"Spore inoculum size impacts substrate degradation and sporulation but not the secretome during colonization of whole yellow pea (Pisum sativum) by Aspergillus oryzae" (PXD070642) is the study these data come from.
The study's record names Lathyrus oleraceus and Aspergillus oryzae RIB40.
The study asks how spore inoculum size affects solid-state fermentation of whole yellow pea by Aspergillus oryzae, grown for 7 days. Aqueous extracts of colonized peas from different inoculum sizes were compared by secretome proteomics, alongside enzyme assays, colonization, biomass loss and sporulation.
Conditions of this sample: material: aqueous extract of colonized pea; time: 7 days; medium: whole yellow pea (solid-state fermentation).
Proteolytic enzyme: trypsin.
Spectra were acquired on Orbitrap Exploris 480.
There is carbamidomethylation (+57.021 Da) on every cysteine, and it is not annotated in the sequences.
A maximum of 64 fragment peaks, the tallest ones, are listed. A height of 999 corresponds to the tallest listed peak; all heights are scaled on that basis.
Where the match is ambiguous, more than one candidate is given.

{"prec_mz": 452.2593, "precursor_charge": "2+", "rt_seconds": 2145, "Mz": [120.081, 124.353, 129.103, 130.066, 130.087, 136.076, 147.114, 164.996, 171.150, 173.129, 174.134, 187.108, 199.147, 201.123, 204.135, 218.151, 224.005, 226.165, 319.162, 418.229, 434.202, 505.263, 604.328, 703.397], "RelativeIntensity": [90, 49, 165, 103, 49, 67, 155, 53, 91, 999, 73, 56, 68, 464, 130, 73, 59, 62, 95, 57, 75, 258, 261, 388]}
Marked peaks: 147.114 y1 +K, 204.135 y2 +G, 319.162 y3 +D, 418.229 y4 +V, 505.263 y5 +S, 604.328 y6 +V, 703.397 y7 +V, 201.123 b2 +SI, 129.103 y1-H2O, 130.087 y1-NH3, 187.108 y2-NH3, 173.129 a2, 174.134 a2+i
Peptide matches: {"SIVVSVDGK": 0.99}
Error: -3.6 ppm
Explained intensity: 80%
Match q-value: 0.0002
Precursor neutral mass: 902.504 Da